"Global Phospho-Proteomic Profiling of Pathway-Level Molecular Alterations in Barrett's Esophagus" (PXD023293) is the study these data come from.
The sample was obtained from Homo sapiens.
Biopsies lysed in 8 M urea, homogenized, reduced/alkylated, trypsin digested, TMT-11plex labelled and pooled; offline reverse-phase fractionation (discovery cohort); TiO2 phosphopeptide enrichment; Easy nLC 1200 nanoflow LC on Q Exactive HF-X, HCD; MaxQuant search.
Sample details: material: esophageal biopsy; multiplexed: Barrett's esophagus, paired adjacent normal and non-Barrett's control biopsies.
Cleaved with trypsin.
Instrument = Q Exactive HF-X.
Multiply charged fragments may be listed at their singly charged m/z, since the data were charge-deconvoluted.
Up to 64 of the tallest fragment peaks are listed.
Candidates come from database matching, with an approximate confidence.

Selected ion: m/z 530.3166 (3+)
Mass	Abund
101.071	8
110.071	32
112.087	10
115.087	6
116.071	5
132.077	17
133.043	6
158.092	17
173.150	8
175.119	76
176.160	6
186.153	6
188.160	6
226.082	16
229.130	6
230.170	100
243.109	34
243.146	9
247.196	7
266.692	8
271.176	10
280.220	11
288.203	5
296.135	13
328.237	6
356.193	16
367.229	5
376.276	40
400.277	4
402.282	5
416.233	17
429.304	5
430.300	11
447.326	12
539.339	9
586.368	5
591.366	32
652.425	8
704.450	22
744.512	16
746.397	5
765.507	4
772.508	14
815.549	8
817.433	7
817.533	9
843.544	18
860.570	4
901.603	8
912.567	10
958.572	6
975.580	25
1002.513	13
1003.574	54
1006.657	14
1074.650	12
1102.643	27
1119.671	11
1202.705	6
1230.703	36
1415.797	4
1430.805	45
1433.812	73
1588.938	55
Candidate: (tmt)-K(tmt)GQAC(cam)VQLAR - 0.99
Formula: C62[13C]8H123N19[15N]2O18S | Calculated mass: 1587.9285 Da | Precursor mass error: -0.3 ppm | Intensity explained: 47% | Backbone bonds with an ion: 7 of 9 | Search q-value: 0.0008 | Organism: Homo sapiens | Observed mass: 1587.928 Da
Annotation:
m/z 175.119: y1 +R
m/z 586.368: y5
m/z 746.397: y6 +C(cam)
m/z 817.433: y7 +A
m/z 1002.513: y9 +GQ
m/z 772.508: b3 +(tmt)-K(tmt)GQ
m/z 843.544: b4 +A
m/z 1003.574: b5 +C(cam)
m/z 1102.643: b6 +V
m/z 1230.703: b7 +Q
m/z 158.092: y1-NH3
m/z 229.130: y2-NH3
m/z 744.512: a3
m/z 815.549: a4
m/z 975.580: a5
m/z 1074.650: a6
m/z 1202.705: a7
m/z 1588.938: precursor
m/z 101.071: imm Q
m/z 112.087: imm R-NH3
m/z 133.043: imm C(cam)
m/z 230.170: intact tag